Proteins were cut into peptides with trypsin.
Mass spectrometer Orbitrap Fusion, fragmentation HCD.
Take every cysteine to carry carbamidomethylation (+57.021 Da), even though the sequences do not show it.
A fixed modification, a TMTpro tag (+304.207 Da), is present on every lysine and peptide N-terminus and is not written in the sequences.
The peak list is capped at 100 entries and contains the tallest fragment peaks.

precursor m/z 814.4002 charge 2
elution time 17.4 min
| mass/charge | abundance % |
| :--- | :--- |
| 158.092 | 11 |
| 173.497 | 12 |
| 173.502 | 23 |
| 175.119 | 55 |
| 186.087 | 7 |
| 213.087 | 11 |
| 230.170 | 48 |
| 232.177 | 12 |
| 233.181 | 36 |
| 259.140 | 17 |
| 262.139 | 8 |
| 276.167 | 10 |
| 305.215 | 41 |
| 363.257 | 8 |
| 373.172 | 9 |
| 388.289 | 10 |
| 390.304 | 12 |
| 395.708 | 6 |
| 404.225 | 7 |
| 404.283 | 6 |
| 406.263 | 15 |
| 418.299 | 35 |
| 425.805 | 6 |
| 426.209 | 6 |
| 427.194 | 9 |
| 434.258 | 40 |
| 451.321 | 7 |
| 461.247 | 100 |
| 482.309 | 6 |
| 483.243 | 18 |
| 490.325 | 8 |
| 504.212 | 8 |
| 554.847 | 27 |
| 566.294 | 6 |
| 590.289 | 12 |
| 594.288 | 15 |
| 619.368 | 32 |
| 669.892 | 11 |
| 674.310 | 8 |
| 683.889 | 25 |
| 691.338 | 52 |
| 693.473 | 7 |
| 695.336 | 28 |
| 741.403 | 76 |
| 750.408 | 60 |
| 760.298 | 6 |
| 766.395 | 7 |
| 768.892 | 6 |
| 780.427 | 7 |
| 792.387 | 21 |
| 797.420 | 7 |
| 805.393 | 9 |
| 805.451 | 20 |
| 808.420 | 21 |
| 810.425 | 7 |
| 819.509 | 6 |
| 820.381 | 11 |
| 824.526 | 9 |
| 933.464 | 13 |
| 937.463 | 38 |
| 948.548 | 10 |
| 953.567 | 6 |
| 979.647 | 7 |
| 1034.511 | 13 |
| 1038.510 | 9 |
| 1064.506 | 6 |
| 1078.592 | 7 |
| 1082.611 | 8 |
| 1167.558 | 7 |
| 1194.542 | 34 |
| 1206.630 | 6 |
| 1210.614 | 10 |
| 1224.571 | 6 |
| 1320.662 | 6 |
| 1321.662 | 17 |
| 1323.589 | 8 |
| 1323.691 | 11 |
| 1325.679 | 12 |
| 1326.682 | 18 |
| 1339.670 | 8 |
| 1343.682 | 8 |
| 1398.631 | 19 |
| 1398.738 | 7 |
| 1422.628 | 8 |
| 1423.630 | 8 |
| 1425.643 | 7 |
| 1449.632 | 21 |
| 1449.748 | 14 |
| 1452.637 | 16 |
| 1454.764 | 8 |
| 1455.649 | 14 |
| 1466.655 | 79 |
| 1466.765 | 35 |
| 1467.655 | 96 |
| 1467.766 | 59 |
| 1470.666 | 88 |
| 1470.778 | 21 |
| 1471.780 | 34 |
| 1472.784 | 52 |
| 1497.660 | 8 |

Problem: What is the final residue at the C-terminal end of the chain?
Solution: It is arginine (R).

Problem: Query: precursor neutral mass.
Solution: Subtract 1.00728 from the m/z and multiply the result by 2: 1626.786 Da.

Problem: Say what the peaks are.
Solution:
- y1 +R, 175.119
- y2 +T, 276.167
- y3 +Q, 404.225
- y4 +G, 461.247
- y5 +E, 590.289
- y6 +T, 691.338
- y7 +E, 820.381
- y8 +L, 933.464
- y9 +T, 1034.511
- y10 +C, 1194.542
- b1 +E, 434.258
- b2 +C, 594.288
- b3 +T, 695.336
- b4 +L, 808.420
- b5 +E, 937.463
- b6 +T, 1038.510
- b7 +E, 1167.558
- b8 +G, 1224.571
- y1-NH3, 158.092
- y2-NH3, 259.140
- y6-NH3, 674.310
- a1, 406.263
- a2, 566.294
- a4, 780.427
- precursor-H2O 2+, 805.393
- internal-CTLE, 504.212
- intact tag, 305.215

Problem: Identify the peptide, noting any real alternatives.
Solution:
* ECTLETEGQTR (confidence 99%)